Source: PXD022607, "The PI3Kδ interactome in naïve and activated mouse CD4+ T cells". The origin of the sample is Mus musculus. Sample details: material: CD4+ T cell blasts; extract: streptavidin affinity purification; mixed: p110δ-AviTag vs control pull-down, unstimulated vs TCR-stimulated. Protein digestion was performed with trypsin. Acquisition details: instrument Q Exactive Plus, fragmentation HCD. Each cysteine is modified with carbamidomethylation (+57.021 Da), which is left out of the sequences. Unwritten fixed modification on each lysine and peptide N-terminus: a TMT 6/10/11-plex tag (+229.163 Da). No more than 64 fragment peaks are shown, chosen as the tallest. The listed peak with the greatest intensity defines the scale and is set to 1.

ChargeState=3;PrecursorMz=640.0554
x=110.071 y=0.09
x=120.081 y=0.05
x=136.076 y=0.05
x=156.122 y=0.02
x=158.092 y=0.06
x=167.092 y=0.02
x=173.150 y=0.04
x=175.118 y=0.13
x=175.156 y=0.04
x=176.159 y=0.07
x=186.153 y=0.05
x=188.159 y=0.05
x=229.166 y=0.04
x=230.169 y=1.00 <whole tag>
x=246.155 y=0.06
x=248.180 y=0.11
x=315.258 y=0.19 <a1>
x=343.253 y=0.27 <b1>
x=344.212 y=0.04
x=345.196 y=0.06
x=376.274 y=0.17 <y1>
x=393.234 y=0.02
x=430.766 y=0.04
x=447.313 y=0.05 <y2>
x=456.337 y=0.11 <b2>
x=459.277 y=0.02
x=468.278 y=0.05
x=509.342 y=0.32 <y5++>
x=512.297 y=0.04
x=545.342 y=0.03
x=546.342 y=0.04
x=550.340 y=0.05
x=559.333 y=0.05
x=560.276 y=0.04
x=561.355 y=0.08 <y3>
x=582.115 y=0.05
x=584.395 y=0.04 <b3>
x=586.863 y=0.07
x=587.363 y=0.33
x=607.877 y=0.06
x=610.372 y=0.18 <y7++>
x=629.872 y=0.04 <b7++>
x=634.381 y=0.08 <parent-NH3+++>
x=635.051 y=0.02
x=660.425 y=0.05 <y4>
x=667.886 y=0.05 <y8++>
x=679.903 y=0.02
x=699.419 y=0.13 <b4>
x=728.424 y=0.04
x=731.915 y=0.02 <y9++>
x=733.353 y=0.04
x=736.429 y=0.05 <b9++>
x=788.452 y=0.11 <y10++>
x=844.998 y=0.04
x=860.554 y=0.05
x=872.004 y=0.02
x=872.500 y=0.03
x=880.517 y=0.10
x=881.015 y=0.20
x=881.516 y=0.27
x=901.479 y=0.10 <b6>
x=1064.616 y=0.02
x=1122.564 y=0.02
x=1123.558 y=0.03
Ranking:
- IIQDSDKVNAK | confident, 99%
Modified residues: only the fixed ones
Calculated monoisotopic mass: 1917.1504 Da
Precursor error: -3.1 ppm
Share of listed intensity explained: 52%
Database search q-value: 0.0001
Measured neutral mass: 1917.144 Da
Residues whose order the peaks leave open: S5-D6